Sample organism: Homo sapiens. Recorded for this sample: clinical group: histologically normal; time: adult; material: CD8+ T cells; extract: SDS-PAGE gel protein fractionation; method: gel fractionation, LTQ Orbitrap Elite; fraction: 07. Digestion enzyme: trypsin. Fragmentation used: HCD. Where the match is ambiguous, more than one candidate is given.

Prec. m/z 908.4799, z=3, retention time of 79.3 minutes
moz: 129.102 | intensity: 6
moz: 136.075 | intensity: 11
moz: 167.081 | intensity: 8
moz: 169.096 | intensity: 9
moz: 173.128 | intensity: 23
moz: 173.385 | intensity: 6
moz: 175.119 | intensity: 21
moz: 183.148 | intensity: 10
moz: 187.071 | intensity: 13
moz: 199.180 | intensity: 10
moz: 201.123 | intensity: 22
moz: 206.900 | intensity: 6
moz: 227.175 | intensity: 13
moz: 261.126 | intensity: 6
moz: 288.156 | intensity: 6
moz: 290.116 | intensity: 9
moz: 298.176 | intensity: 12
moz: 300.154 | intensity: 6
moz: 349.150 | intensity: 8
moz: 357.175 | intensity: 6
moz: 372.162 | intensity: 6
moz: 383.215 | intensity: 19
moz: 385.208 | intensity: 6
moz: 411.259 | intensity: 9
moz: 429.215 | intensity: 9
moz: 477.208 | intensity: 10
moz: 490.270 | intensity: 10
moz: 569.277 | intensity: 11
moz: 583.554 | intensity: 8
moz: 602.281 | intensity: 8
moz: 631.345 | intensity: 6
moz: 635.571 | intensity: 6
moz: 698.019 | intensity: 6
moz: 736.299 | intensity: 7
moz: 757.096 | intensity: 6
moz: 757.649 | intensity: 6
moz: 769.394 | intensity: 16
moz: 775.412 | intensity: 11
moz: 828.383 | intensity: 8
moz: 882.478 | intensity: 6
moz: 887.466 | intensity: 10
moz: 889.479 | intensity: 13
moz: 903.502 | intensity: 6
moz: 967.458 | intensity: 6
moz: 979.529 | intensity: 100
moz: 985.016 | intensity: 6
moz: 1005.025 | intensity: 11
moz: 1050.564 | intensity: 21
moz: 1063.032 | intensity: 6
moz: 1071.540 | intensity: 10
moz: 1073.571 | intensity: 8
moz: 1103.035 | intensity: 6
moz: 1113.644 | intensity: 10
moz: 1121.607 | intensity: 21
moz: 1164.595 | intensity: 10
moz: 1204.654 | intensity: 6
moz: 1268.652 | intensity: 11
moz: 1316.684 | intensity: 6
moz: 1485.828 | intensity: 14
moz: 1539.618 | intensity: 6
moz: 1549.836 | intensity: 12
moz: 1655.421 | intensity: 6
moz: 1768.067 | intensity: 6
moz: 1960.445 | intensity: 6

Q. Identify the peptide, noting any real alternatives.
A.
* SLSPSLLGYQQPALM[Oxidation]AAPLSLADAHR 0.99

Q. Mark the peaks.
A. Imm-Y 136.075 | int(PA) 169.096 | a2 173.128 | y1 175.119 | int(AD) 187.071 | int(LL-CO) 199.180 | b2 201.123 | int(LL) 227.175 | int(LM[Oxidation]) 261.126 | b3 288.156 | int(M[Oxidation]AA) 290.116 | int(LSP) 298.176 | int(LAD) 300.154 | int(GYQ) 349.150 | y3 383.215 | b4 385.208 | int(PSLL) 411.259 | int(PALM[Oxidation]) 429.215 | int(GYQQ) 477.208 | y9(2+) 490.270 | y5 569.277 | int(PSLLGY) 631.345 | y7 769.394 | y15(2+) 775.412 | y8 882.478 | y9 979.529 | y10 1050.564 | y11 1121.607 | y12 1268.652

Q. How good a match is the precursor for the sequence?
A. The calculated value is m/z 908.4777, and the resulting error is +2.4 ppm.